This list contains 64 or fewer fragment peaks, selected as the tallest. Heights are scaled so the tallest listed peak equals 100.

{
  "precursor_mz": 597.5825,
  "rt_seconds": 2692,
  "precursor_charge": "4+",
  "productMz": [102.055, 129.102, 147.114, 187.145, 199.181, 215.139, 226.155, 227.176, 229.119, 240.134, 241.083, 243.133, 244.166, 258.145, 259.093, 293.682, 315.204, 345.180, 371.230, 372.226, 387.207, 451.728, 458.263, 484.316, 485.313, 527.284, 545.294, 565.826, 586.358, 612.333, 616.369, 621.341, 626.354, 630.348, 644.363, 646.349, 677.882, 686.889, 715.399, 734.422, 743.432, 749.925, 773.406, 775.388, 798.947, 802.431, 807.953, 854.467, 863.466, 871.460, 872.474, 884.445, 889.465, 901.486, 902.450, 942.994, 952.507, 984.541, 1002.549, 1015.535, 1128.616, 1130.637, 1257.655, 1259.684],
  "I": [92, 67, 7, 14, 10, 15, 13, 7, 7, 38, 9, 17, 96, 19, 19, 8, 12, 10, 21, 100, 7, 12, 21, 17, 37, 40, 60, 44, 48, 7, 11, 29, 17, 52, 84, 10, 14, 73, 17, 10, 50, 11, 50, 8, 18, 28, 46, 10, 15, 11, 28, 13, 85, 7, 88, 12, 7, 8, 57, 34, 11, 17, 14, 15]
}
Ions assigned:
  102.055 imm E
  129.102 y1-18
  147.114 y1
  187.145 internal TI-28
  199.181 internal LI-28
  215.139 internal TI
  226.155 y2-18
  227.176 internal LI
  229.119 internal VE
  240.134 b2-18
  241.083 internal EE-18
  243.133 internal EL
  244.166 y2
  258.145 b2
  259.093 internal EE
  293.682 y6^2
  315.204 y3
  345.180 b3
  371.230 internal IEK
  372.226 y4
  387.207 b7^2
  451.728 b8^2
  458.263 b4
  484.316 internal LIEK
  485.313 y5
  527.284 b5-18
  545.294 b5
  565.826 y11^2
  586.358 y6
  616.369 a6
  621.341 y12-18^2
  626.354 b6-18
  630.348 y12^2
  644.363 b6
  677.882 y13-18^2
  686.889 y13^2
  715.399 y7
  734.422 y14-18^2
  743.432 y14^2
  749.925 b13^2
  773.406 b7
  798.947 y15-18^2
  802.431 y8
  807.953 y15^2
  863.466 y16-18^2
  871.460 y9-18
  872.474 y16^2
  884.445 b8-18
  889.465 y9
  901.486 b16^2
  902.450 b8
  942.994 b17-18^2
  984.541 y10-18
  1002.549 y10
  1015.535 b9
  1128.616 b10
  1130.637 y11
  1257.655 b11
  1259.684 y12
Putative peptide: KESLSVEELIEKISSETIGAPK
Confidence: firm
Mods: none
Molecular formula: C104H179N25O38
Monoisotopic mass: 2386.2843 Da
Intensity explained: 98%
Bond coverage: 20 of 21
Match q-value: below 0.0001
Source protein: Threonine--tRNA ligase (thrS, Q6M057)
Location: 585-606
Order not fixed by the main ion series: K1-E2

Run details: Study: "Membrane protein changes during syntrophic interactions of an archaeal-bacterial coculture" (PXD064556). The study covers Nitratidesulfovibrio vulgaris str. Hildenborough and Methanococcus maripaludis S2. Conditions of this sample: treatment: monoculture; material: whole cells; medium: CCMA medium, anaerobic, 37 °C; time: stationary phase. The peptides come from proteins digested with trypsin. The peptide ions were fragmented by HCD; the mass spectrometer was Orbitrap Exploris 480.